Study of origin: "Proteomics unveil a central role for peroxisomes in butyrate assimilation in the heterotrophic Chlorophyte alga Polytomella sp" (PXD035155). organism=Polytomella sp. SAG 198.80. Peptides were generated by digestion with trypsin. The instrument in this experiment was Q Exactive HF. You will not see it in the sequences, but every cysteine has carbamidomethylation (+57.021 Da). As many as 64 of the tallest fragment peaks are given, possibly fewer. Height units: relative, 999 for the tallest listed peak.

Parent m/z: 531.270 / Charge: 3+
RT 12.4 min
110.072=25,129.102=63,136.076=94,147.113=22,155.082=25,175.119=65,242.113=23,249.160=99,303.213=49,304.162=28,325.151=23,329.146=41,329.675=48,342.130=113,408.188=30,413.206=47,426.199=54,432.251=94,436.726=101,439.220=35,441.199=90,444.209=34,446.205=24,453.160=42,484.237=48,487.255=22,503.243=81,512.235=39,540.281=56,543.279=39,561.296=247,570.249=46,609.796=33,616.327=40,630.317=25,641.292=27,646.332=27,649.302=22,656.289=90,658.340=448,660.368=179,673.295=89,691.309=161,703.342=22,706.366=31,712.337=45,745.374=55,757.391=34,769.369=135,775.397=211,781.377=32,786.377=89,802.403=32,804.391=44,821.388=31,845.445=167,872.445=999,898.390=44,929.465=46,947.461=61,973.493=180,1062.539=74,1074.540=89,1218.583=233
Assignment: YLPGSTTPDVEEKR
Estimated confidence: 0.99
Modifications: none | Molecular formula: C69H110N18O25 | Theoretical neutral mass: 1590.7890 Da | Order taken from the database: Y1-L2, G4-S5
Assignments:
Y immonium: 136.076
internal PG: 155.082
y1: 175.119
internal PGS: 242.113
a2: 249.160
y2: 303.213
y3: 432.251
y7++: 436.726
y12+++: 439.220
internal PDVE: 441.199
internal PGSTT: 444.209
y8++: 487.255
y4-H2O: 543.279
y4: 561.296
y11++: 609.796
y12++: 658.340
y5: 660.368
y13-NH3++: 706.366
y6-H2O: 757.391
y6: 775.397
y7: 872.445
y8: 973.493
y9: 1074.540
y11: 1218.583